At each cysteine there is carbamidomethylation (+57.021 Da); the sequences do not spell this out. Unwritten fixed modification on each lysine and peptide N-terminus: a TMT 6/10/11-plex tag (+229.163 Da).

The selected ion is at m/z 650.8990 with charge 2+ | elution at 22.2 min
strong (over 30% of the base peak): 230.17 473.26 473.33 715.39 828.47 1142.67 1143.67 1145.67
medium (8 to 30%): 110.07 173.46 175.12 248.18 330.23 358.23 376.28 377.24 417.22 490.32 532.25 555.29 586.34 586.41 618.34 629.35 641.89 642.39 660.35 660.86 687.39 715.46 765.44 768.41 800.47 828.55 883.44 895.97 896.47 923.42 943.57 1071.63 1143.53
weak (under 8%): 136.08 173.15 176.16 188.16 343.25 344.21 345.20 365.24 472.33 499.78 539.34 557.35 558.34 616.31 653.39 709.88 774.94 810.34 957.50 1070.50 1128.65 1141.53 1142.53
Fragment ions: y1 at 376.28 | y2 at 473.33 | y3 at 586.41 | y4 at 715.46 | y5 at 828.55 | y6 at 943.57 | b1 at 358.23 | b2 at 473.26 | b3 at 586.34 | b4 at 715.39 | b5 at 828.47 | a1 at 330.23 | a3 at 558.34 | a4 at 687.39 | a5 at 800.47 | precursor-H2O^2 at 641.89 | precursor-NH3^2 at 642.39 | intact tag at 230.17
Best hit: QDLELPK
Assignment confidence: confident
Modifications: only the fixed ones
Molecular formula: C53[13C]8H103N11[15N]2O17
Calculated monoisotopic mass: 1299.7804 Da
Mass error: +2.3 ppm
Explained intensity: 50%
From protein: Glycodelin (PAEP, P09466)
Location: 26-32
Protein's organism: Homo sapiens
Measured neutral mass: 1299.783 Da
Residues whose order the peaks leave open: none

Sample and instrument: Biological source: Homo sapiens. Experimental condition: material: sperm from semen; clinical group: normal. For digestion, trypsin was used. Fragment spectra were generated by HCD and measured on Orbitrap Fusion.